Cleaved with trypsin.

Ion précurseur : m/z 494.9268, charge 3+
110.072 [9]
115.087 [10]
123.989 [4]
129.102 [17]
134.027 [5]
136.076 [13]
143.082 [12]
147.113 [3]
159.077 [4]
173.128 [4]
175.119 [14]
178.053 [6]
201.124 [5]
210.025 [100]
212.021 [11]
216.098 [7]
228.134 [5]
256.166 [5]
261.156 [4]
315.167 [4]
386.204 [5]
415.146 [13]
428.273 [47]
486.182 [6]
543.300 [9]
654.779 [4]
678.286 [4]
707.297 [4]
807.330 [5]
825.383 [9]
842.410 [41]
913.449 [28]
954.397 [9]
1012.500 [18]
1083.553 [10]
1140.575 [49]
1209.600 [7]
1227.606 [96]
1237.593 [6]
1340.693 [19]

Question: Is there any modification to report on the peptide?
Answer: No, none.

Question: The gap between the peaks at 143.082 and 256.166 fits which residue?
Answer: The gap equals 113.084 and corresponds to leucine or isoleucine (L/I), which has a residue mass of 113.084.

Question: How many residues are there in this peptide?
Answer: The peptide is 15 residues long.

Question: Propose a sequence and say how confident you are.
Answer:
#1 AALSGAVAPSDDPRR [0.99]

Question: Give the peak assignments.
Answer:
a2: 115.087
b2: 143.082
internal LS-CO: 173.128
y1: 175.119
internal LS: 201.124
internal SGA: 216.098
internal GAV: 228.134
b3: 256.166
internal SGAV: 315.167
internal PSDD: 415.146
y3: 428.273
y4: 543.300
y7-NH3: 825.383
y7: 842.410
y8: 913.449
y10: 1083.553
y11: 1140.575
y12-H2O: 1209.600
y12: 1227.606
y13: 1340.693

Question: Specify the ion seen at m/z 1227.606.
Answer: The ion y12 accounts for m/z 1227.606: the last 12 residues (SGAVAPSDDPRR), charge 1+.